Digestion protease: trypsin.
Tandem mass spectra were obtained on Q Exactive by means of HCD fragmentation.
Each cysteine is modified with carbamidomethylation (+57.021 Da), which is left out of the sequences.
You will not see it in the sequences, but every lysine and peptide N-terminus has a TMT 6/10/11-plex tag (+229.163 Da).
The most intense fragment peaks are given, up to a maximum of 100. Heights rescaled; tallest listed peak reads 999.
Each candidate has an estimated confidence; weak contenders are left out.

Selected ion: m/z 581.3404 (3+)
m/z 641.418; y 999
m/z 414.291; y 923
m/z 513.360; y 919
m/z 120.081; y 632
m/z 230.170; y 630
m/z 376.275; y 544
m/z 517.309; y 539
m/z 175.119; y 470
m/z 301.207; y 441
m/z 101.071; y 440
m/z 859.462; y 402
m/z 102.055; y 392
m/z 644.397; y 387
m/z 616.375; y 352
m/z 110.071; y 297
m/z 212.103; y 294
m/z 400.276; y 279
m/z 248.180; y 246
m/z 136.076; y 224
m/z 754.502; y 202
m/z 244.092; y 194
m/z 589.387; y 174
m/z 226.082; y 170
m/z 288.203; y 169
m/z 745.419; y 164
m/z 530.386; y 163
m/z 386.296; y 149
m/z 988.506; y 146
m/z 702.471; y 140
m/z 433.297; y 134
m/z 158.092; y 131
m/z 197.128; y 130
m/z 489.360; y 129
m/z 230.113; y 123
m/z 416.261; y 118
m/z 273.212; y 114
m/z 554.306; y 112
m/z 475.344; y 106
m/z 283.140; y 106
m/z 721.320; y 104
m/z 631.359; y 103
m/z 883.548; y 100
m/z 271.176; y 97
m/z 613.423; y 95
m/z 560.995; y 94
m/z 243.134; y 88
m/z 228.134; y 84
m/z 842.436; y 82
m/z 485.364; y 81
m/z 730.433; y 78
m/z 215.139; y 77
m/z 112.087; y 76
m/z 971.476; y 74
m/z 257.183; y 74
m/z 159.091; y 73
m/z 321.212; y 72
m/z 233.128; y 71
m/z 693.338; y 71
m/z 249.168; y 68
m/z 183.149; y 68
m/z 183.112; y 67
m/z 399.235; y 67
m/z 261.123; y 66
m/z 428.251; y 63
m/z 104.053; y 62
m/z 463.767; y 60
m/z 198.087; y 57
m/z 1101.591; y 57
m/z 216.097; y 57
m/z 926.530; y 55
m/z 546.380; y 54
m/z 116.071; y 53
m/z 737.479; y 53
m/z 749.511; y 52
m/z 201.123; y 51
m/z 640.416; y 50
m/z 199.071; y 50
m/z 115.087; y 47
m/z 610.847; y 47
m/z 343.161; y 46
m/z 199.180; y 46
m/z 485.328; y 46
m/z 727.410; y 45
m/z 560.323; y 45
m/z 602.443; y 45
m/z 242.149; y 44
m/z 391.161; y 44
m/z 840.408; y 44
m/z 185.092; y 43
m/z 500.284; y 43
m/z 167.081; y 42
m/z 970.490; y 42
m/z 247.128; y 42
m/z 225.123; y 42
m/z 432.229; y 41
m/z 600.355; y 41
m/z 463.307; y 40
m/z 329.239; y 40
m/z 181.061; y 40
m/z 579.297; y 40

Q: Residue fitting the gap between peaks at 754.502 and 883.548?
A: Delta = 129.046; match: glutamate (E) (residue mass 129.043).

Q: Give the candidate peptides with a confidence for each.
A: AIVQLENEVTQLR
Confidence: near certain, 99%

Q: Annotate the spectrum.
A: 641.418 b4 | 414.291 b2 | 513.360 b3 | 230.170 cleaved tag | 517.309 y4 | 175.119 y1 | 301.207 b1 | 101.071 immonium Q | 859.462 y7 | 102.055 immonium E | 616.375 y5 | 212.103 int. TQ-H2O | 754.502 b5 | 244.092 int. EN | 226.082 int. EN-H2O | 288.203 y2 | 745.419 y6 | 386.296 a2 | 988.506 y8 | 158.092 y1-NH3 | 230.113 int. TQ | 416.261 y3 | 273.212 a1 | 883.548 b6 | 271.176 y2-NH3 | 613.423 a4 | 243.134 int. LE | 228.134 int. VQ | 842.436 y7-NH3 | 485.364 a3 | 215.139 int. LE-CO | 112.087 immonium R-NH3 | 971.476 y8-NH3 | 183.112 int. VT-H2O | 399.235 y3-NH3 | 1101.591 y9 | 216.097 int. EN-CO | 737.479 b5-NH3 | 201.123 int. VT | 343.161 int. NEV | 727.410 y6-H2O | 242.149 int. QL | 500.284 y4-NH3 | 970.490 y8-H2O | 225.123 int. LE-H2O

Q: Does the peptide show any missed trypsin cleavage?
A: No missed sites.

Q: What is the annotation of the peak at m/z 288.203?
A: The signal at m/z 288.203 corresponds to y2, namely the last 2 residues (LR), charge 1+.